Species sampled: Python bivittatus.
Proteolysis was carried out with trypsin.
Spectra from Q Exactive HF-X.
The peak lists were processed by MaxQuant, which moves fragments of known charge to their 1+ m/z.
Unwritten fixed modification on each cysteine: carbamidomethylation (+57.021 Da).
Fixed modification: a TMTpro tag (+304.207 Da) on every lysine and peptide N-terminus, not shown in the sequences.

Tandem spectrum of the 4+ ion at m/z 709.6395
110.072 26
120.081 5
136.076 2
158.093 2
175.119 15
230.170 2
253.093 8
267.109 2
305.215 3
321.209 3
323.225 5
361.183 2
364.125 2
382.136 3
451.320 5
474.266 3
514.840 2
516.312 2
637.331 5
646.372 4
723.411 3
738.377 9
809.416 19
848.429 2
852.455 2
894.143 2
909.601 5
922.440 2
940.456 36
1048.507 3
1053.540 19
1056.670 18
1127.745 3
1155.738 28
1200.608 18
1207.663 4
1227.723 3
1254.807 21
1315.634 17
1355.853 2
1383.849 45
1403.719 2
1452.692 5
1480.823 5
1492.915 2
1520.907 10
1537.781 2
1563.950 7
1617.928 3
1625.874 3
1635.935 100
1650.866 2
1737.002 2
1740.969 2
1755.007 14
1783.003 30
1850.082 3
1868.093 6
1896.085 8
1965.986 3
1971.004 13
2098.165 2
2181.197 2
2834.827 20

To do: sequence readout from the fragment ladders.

From precursor m/z 709.6395 and charge 4+, the neutral mass comes to 2834.529 Da.

y series, read from the C-terminus, beginning at water plus a proton (19.018):
y1 175.119: +156.101 = R
y? 361.183: +186.064 = a gap consistent with W, or A + D, or E + G
y? 474.266: +113.083 = L/I
y? 637.331: +163.065 = Y
y? 738.377: +101.046 = T
y? 809.416: +71.039 = A
y? 940.456: +131.040 = M
y? 1053.540: +113.084 = L/I
y? 1200.608: +147.068 = F
y? 1315.634: +115.026 = D
y? 1452.692: +137.058 = H
What remains between the final y ion and the whole peptide (MH+)? 1382.84 = a stretch of undetermined residues

b fragments, read from the N-terminus, starting with one proton (1.007):
b? 909.601: +908.594 = a stretch of undetermined residues
b? 1056.670: +147.069 = F
b? 1155.738: +99.068 = V
b? 1254.807: +99.069 = V
b? 1383.849: +129.042 = E
b? 1520.907: +137.058 = H
b? 1635.935: +115.028 = D
b? 1783.003: +147.068 = F
b? 1896.085: +113.082 = L/I
b? 2098.165: +202.080 = a gap consistent with A + M, or T + T

Reading, N- to C-terminus: <908.594>FVVEHDFLMATYL<186.064>R (unresolved stretches are given as masses). L = Leu or Ile.

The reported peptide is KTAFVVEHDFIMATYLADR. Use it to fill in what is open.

- [TMTpro]-K[TMTpro]TA: calculated 908.594, observed 908.594
- AD: calculated 186.064, observed 186.064
Its calculated mass is 2834.529 Da, and the precursor gives 2834.529.

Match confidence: 0.99
Assigned peaks: y1 = 175.12 | y3 = 361.18 | y4 = 474.27 | y5 = 637.33 | y6 = 738.38 | y7 = 809.42 | y8 = 940.46 | y9 = 1053.54 | y10 = 1200.61 | y11 = 1315.63 | y12 = 1452.69 | b3 = 909.60 | b4 = 1056.67 | b5 = 1155.74 | b6 = 1254.81 | b7 = 1383.85 | b8 = 1520.91 | b9 = 1635.94 | b10 = 1783.00 | b11 = 1896.09 | b13 = 2098.17 | y1-NH3 = 158.09 | y8-H2O = 922.44 | b9-H2O = 1617.93 | b14-H2O = 2181.20 | a5 = 1127.75 | a7 = 1355.85 | a8 = 1492.92 | a10 = 1755.01 | a11 = 1868.09 | int(HD) = 253.09 | int(EH) = 267.11 | int(EHD-H2O) = 364.13 | int(EHD) = 382.14 | imm H = 110.07 | imm F = 120.08 | imm Y = 136.08 | tag ion = 305.22